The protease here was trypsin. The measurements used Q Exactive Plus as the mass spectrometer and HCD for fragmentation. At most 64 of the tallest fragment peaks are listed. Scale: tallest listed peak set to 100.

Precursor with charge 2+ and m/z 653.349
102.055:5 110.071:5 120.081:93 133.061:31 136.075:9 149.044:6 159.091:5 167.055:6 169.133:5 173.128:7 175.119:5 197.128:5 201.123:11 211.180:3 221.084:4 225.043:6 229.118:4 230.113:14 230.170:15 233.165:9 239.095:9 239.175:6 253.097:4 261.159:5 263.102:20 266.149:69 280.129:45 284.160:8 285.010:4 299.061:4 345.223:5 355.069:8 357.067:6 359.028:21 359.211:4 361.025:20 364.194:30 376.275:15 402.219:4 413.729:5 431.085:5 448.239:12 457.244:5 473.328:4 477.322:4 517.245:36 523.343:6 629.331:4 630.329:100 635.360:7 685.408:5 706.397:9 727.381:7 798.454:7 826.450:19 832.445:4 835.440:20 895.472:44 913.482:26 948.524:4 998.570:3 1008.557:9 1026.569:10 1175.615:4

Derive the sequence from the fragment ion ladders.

The precursor at m/z 653.349 with charge 2+ has a neutral mass of 1304.683 Da.

Take a proton (1.007) as the start and read the b series from the N-terminus:
b2 402.219: +401.212 = perhaps D + G, after taking off the terminal +229.16 (order unknown)
b3 517.245: +115.026 = D
b4 630.329: +113.084 = L/I
b5 727.381: +97.052 = P
b6 826.450: +99.069 = V
b7 913.482: +87.032 = S
b8 1026.569: +113.087 = L/I
Last b ion to whole peptide (MH+, less water): 261.11 = perhaps F + N (order unknown)

These steps get as far as [401.212]DLPVSL[261.11], leaving the gaps open. Leu and Ile weigh the same, so both are written L.

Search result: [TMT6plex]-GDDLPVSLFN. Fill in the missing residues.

401.212: [TMT6plex]-GD, 401.211 by calculation
261.11: FN, 261.111 by calculation
Calculated mass 1304.682 Da; observed 1304.683 Da.

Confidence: 99%
Annotated peaks: 120.081 is imm F, 133.061 is y1, 169.133 is int. PV-CO, 173.128 is int. SL-CO, 197.128 is int. PV, 201.123 is int. SL, 229.118 is int. DL, 230.170 is cleaved tag, 233.165 is int. LF-CO, 261.159 is int. LF, 263.102 is y2-NH3, 266.149 is int. PVS-H2O, 280.129 is y2, 284.160 is int. PVS, 402.219 is b2, 517.245 is b3, 630.329 is b4, 727.381 is b5, 798.454 is a6, 826.450 is b6, 895.472 is b7-H2O, 913.482 is b7, 998.570 is a8, 1008.557 is b8-H2O, 1026.569 is b8